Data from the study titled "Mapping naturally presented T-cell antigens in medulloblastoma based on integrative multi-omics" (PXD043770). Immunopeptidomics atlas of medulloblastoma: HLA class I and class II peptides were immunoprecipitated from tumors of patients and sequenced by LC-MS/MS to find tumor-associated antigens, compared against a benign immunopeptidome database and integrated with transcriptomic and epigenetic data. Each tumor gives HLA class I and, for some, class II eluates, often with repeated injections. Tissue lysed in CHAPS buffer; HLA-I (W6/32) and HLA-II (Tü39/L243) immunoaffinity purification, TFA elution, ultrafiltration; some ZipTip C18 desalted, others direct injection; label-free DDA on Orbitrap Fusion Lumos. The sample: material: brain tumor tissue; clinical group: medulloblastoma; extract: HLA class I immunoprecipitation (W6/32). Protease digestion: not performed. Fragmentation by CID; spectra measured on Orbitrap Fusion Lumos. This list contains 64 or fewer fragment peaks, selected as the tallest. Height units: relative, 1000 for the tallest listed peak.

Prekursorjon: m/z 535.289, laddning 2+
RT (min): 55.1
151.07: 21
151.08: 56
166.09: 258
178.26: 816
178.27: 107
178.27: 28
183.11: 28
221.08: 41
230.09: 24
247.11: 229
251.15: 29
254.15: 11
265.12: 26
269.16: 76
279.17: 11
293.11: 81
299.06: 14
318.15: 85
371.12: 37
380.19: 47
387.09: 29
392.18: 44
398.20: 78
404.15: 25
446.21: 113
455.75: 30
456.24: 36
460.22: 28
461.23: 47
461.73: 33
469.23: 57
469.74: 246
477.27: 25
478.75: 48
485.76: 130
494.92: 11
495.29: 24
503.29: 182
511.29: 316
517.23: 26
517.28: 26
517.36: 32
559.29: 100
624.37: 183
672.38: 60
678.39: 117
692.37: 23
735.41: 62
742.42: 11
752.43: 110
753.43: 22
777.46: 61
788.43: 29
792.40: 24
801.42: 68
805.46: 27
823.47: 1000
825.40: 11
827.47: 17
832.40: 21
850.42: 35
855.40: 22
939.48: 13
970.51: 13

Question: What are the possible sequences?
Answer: {"VM(ox)AQILEHL": "99%"}

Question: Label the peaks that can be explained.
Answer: 183.11 (b2-CH4SO), 247.11 (b2), 251.15 (y2-H2O), 254.15 (b3-CH4SO), 269.16 (y2), 318.15 (b3), 380.19 (y3-H2O), 398.20 (y3), 446.21 (b4), 460.22 (M(ox)AQI internal), 461.23 (b8-NH3++), 469.74 (b8++), 485.76 (y8++), 495.29 (b5-CH4SO), 503.29 (precursor-CH4SO++), 511.29 (y4), 559.29 (b5), 624.37 (y5), 672.38 (b6), 735.41 (y6-NH3), 752.43 (y6), 801.42 (b7), 805.46 (y7-H2O), 823.47 (y7), 970.51 (y8)

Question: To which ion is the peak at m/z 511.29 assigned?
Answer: m/z 511.29: y4, the last 4 residues (LEHL), charge 1+.

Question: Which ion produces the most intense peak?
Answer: The peak at m/z 823.47 comes from y7, that is, the last 7 residues (AQILEHL), charge 1+.

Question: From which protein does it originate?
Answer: VPS35 endosomal protein-sorting factor-like (VPS35L, Q7Z3J2), residues 867 to 875.